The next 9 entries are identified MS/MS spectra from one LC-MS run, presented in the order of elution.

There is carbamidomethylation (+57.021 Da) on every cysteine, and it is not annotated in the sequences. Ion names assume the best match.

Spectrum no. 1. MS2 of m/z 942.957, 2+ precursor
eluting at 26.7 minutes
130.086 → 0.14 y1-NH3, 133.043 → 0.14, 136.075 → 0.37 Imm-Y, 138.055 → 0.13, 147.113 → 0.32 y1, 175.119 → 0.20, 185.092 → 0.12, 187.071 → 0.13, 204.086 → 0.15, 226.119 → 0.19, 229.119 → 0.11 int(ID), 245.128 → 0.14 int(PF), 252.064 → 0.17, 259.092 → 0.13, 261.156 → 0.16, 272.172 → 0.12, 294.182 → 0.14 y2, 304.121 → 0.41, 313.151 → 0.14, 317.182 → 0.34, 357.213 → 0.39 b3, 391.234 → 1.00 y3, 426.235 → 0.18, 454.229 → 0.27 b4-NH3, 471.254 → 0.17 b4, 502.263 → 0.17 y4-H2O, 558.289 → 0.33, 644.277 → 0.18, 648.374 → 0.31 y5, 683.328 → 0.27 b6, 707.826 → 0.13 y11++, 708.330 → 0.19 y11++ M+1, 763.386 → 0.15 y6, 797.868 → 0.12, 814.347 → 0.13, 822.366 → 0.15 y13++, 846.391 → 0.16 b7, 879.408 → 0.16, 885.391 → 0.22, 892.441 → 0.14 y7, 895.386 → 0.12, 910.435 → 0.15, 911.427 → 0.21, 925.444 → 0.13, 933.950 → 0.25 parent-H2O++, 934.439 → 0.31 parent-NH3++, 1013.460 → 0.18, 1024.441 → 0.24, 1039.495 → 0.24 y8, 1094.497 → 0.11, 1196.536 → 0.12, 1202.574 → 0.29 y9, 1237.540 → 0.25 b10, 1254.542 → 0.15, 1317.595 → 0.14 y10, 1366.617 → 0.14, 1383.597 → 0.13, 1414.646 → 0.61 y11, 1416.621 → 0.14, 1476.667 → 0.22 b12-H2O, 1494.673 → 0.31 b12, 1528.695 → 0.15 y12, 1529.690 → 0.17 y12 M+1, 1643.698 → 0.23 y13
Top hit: KIDNPDYFEDKEPFK
Certainty: 0.99
Mods: none
Bond coverage: 12 of 14
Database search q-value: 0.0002

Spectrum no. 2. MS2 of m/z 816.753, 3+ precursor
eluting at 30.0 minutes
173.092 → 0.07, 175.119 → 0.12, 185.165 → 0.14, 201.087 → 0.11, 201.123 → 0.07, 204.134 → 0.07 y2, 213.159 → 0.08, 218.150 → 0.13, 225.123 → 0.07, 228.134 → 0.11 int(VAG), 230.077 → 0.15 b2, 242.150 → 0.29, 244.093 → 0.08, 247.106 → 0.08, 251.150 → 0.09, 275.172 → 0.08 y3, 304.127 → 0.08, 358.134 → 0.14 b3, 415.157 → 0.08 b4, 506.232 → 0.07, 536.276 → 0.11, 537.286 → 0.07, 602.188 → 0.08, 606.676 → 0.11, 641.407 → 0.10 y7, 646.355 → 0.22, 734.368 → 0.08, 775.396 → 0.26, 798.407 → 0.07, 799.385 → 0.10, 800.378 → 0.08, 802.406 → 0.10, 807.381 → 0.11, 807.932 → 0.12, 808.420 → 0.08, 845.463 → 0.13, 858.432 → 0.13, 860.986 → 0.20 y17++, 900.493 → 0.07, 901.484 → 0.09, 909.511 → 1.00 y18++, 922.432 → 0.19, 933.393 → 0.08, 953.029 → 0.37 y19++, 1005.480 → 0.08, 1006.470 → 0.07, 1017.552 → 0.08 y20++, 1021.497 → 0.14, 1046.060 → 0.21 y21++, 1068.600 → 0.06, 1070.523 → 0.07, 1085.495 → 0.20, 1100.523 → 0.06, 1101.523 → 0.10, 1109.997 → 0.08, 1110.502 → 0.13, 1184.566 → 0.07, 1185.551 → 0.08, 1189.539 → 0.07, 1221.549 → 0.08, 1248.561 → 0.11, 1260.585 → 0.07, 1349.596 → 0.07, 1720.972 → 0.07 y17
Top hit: NDQGESPPSDITEARPIPGIVAGK
Certainty: 0.90
Mods: none
Bond coverage: 9 of 23
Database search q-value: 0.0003

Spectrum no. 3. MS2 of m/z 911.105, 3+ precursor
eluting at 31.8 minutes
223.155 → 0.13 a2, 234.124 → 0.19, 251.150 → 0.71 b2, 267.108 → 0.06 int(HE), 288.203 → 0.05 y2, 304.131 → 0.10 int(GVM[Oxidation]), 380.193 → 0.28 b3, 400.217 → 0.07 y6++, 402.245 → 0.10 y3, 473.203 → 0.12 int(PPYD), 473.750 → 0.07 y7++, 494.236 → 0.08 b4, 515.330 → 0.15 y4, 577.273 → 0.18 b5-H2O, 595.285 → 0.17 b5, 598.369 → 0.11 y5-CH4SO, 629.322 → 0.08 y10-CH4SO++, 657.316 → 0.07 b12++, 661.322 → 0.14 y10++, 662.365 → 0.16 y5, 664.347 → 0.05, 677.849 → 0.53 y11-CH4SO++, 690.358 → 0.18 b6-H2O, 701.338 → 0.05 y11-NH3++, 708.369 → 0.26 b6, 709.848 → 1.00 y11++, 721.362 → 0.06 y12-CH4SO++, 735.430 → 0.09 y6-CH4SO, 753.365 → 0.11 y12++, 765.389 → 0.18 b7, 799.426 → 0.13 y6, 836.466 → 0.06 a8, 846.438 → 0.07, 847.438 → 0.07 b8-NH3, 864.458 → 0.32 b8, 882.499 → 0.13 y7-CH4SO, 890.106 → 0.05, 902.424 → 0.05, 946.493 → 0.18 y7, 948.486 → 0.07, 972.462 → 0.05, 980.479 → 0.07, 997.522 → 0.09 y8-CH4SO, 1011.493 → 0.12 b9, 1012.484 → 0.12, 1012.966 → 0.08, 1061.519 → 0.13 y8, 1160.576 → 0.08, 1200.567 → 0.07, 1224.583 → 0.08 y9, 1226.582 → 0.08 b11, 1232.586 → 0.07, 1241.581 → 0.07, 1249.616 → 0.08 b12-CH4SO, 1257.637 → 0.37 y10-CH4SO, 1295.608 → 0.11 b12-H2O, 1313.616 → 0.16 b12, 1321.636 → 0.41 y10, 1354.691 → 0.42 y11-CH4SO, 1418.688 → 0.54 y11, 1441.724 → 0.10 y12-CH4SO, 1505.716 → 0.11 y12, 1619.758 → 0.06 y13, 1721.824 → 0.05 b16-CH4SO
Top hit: LHENTIGVM[Oxidation]TNSPPYDFHM[Oxidation]LNLR
Certainty: 0.99
Mods: oxidation on M9 and oxidation on M19
Bond coverage: 20 of 22
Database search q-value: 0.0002

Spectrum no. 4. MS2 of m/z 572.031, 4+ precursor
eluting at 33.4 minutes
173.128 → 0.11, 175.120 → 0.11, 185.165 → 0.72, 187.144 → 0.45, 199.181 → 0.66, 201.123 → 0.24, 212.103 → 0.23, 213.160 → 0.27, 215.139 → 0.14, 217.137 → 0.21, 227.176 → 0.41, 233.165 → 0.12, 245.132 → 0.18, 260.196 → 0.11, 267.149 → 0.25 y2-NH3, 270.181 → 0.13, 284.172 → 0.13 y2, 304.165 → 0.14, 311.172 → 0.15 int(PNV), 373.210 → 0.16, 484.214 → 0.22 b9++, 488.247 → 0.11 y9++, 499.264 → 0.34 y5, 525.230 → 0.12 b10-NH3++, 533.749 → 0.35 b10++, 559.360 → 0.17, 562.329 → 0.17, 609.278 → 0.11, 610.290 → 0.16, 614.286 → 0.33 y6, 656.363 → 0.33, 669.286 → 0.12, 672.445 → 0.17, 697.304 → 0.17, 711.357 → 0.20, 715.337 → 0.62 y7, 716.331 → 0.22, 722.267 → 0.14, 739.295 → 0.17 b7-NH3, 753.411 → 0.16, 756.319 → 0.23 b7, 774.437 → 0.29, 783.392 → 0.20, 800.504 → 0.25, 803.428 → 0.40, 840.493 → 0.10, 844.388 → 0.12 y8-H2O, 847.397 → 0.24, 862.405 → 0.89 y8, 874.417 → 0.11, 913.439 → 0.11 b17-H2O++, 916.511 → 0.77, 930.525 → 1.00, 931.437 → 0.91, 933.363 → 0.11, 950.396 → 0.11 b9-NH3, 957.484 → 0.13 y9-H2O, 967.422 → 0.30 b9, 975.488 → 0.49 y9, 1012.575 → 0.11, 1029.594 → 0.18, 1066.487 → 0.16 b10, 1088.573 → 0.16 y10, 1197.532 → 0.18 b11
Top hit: NGDRPESPNVMIIFTDGGTHK
Certainty: 0.99
Mods: none
Bond coverage: 10 of 20
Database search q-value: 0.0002

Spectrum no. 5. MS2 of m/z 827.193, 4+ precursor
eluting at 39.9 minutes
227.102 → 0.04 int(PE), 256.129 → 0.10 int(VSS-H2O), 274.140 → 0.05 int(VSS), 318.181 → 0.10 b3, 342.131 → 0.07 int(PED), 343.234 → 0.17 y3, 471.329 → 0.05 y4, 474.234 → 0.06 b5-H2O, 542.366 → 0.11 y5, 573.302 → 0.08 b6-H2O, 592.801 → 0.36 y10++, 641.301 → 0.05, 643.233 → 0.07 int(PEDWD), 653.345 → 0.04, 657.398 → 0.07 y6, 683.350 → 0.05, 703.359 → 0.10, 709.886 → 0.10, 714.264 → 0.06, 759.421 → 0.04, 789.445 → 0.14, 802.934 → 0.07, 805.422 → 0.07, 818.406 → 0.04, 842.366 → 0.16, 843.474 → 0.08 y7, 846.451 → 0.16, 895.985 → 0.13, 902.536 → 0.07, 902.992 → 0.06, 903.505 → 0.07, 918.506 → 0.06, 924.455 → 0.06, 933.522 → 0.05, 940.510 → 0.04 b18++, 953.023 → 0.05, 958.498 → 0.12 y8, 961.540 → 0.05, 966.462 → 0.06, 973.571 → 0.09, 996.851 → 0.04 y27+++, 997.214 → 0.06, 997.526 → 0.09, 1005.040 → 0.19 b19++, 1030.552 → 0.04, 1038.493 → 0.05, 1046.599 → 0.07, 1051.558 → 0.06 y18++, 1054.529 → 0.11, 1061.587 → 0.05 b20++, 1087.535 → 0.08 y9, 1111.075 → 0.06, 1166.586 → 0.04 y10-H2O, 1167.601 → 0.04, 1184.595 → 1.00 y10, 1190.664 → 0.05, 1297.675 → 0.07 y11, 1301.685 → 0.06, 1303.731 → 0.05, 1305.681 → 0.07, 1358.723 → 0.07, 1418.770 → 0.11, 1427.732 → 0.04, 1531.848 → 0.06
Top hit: AFVSSVLDGSLKPHLLSQEIPEDWDAKPVK
Certainty: 0.90
Mods: none
Bond coverage: 12 of 29
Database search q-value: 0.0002

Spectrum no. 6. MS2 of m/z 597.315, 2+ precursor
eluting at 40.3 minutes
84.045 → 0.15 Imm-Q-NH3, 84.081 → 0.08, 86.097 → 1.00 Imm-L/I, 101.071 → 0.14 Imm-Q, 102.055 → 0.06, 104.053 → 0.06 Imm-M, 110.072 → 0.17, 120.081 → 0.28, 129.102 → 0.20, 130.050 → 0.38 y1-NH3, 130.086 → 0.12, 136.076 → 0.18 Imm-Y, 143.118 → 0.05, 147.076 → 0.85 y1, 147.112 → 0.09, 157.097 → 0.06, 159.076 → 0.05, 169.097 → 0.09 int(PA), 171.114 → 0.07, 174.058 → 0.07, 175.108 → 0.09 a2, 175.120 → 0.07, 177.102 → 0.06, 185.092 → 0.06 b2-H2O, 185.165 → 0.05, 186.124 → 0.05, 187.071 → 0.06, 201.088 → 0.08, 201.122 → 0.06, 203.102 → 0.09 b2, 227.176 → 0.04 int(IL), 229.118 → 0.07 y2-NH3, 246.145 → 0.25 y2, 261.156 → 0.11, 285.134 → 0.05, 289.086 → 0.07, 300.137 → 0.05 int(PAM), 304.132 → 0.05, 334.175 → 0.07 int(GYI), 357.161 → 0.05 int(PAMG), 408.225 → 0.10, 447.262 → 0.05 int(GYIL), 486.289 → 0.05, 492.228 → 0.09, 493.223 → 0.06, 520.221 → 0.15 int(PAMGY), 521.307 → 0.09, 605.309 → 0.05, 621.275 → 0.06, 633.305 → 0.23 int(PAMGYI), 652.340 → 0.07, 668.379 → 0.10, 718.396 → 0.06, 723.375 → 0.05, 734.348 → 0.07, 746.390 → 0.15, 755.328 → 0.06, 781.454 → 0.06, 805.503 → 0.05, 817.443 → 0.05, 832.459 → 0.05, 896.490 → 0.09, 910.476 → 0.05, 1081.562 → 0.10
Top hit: TTPAMGYILVQ
Certainty: 0.90
Mods: none
Bond coverage: 3 of 10
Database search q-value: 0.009
Looks chimeric with: LGQDLFLFNK [z=2] - y1 147.112, b2 171.114, y2 261.156, y3 408.225, y4 521.307, y5 668.379, y7 896.490, y9 1081.562

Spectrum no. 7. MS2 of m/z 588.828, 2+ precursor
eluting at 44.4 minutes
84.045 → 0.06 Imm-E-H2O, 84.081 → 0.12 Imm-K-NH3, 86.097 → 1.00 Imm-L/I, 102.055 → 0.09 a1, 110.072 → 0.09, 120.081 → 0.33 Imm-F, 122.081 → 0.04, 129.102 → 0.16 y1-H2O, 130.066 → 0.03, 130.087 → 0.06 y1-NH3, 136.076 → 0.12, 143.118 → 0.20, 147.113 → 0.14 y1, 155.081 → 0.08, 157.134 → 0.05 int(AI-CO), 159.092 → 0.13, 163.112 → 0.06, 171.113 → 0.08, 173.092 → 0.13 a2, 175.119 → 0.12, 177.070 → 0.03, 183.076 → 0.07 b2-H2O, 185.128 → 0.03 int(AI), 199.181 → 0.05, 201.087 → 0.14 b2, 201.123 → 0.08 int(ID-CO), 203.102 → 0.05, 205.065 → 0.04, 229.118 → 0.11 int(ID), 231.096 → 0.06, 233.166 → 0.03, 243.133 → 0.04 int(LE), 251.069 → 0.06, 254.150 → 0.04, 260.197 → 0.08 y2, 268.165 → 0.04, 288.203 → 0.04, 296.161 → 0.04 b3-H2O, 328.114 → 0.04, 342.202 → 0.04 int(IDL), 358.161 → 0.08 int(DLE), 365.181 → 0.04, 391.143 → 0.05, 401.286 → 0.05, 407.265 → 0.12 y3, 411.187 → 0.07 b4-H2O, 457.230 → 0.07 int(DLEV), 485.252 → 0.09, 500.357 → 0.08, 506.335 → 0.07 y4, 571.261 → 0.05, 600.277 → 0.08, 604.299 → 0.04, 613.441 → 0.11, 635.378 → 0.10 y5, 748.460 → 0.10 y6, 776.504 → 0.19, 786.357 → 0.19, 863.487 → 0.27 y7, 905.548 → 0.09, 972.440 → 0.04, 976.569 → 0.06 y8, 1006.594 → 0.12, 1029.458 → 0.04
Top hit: EAIDLEVFLK
Certainty: 0.99
Mods: none
Bond coverage: 8 of 9
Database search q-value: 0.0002

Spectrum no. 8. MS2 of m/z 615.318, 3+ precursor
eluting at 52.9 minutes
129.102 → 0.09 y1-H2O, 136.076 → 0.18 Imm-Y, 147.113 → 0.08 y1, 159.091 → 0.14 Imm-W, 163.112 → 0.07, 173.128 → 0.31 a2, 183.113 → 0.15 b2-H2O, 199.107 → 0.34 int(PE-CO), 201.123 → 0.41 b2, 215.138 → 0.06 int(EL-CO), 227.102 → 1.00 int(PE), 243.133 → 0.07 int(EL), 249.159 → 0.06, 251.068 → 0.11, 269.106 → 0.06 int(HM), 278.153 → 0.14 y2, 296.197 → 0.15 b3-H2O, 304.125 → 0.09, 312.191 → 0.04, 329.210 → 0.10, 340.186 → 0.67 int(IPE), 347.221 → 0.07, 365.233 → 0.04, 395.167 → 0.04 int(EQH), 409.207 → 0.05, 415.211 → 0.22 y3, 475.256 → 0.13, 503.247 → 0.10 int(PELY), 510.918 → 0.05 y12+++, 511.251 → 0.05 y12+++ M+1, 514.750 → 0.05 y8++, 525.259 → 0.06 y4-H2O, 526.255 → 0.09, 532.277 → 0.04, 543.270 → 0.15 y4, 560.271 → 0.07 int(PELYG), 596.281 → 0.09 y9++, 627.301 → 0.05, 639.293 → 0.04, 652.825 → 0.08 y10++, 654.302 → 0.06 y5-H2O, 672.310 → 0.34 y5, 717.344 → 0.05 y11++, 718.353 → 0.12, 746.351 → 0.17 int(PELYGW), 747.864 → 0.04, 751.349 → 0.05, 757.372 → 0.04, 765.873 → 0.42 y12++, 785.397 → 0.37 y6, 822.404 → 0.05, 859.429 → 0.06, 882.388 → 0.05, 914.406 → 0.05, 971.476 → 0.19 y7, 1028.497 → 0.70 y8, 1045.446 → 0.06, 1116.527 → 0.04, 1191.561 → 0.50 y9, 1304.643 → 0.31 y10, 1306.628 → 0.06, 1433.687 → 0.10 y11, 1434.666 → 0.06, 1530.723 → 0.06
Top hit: ISIPELYGWIEQHMK
Certainty: 0.99
Mods: none
Bond coverage: 13 of 14
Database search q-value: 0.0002

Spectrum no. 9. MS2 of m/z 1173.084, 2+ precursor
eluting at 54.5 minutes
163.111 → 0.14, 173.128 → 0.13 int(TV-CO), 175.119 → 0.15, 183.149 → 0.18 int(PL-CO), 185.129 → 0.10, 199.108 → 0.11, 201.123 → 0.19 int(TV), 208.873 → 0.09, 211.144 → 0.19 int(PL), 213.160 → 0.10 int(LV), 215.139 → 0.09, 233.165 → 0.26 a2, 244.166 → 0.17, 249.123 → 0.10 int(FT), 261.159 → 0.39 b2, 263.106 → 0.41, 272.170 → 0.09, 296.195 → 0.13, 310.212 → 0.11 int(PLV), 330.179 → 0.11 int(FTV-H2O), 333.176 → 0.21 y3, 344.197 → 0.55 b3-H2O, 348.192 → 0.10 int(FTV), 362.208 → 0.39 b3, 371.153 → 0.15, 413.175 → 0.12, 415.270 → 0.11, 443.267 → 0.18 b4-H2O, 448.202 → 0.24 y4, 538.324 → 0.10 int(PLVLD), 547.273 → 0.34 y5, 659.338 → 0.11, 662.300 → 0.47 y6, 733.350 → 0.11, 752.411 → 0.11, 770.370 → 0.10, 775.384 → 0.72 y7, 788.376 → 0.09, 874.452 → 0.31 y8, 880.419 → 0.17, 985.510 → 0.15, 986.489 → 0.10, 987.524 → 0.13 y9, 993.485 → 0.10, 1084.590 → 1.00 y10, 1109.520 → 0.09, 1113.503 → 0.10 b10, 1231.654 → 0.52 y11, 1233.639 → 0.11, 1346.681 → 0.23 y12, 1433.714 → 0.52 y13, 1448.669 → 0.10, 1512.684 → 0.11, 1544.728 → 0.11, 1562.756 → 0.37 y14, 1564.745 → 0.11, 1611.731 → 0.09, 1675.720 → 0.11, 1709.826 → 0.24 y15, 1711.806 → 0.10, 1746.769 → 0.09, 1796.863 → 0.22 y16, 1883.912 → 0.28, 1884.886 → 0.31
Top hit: LFTVSSFESDFPLVLDVDGEK selected as M+1
Certainty: 0.90
Mods: none
Bond coverage: 16 of 20

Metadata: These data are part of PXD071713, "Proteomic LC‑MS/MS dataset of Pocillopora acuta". The specimen is from Pocillopora acuta. Experimental condition: material: whole larvae (pool of 10); time: stage 4 settler. Proteolysis was carried out with trypsin. MS instrument: Q Exactive HF | fragmentation: HCD.